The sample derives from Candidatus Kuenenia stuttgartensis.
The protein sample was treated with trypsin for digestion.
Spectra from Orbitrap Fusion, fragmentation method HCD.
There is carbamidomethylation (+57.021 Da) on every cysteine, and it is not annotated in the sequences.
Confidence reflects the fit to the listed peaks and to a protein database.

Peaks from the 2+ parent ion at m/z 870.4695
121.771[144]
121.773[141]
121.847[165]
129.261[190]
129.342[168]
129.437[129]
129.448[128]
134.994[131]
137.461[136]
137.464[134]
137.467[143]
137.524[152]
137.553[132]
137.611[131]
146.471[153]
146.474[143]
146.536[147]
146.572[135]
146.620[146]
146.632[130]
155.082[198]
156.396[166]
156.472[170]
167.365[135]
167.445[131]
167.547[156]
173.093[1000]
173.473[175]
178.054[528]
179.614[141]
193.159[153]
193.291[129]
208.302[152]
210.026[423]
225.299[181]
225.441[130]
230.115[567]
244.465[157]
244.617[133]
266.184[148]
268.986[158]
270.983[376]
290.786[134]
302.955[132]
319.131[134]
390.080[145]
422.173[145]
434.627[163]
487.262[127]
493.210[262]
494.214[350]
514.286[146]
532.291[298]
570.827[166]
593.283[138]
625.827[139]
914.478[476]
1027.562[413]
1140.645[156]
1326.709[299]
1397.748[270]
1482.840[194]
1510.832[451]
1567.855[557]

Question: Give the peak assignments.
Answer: 173.09 [y2]; 230.12 [y3]; 532.29 [b4]; 914.48 [b8]; 1027.56 [b9]; 514.29 [b9++]; 1140.65 [b10]; 570.83 [b10++]; 1326.71 [b12]; 1397.75 [b13]; 1510.83 [b14]; 1567.86 [b15]; 155.08 [y2-H2O]; 1482.84 [a14]

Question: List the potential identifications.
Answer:
#1 RDIFPLGDILADALGPG [0.99]

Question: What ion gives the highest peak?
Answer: Ion y2 is the peak at m/z 173.093: the last 2 residues (PG), charge 1+.

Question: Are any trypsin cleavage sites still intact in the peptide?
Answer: 1 left uncut: after R1.